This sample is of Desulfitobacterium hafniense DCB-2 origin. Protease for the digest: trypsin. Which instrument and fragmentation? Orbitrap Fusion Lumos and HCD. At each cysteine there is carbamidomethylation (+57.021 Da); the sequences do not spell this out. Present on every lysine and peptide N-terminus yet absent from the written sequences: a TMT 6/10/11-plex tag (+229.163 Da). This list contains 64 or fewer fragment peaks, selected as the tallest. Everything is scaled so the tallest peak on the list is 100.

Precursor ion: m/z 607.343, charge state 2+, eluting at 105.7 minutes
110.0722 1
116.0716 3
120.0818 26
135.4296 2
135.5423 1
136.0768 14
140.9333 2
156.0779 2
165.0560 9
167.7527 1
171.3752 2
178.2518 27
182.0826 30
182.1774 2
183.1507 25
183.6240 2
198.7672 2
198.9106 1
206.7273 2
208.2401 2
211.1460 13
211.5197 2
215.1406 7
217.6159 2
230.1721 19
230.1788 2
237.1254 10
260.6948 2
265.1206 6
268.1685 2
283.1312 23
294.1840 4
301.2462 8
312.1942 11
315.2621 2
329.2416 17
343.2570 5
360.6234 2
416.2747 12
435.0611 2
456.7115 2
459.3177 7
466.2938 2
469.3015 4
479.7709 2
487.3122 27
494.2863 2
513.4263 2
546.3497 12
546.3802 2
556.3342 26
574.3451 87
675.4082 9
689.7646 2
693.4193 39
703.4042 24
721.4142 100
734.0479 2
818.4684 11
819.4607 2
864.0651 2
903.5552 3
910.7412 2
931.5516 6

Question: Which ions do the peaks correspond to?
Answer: y1 +Y at 182.0826, y2 +T at 283.1312, b1 +V at 329.2416, b2 +S at 416.2747, b3 +A at 487.3122, b4 +S at 574.3451, b5 +F at 721.4142, b6 +P at 818.4684, b7 +I at 931.5516, y2-H2O at 265.1206, b3-H2O at 469.3015, b4-H2O at 556.3342, b5-H2O at 703.4042, a1 at 301.2462, a3 at 459.3177, a4 at 546.3497, a5 at 693.4193, a7 at 903.5552, int(PI-CO) at 183.1507, int(PI) at 211.1460, int(IT) at 215.1406, int(PIT-H2O) at 294.1840, int(PIT) at 312.1942, immonium F at 120.0818, immonium Y at 136.0768, cleaved tag at 230.1721

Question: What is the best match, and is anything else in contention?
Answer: VSASFPITY
Reliability: very strong
Lower-ranked matches: n/a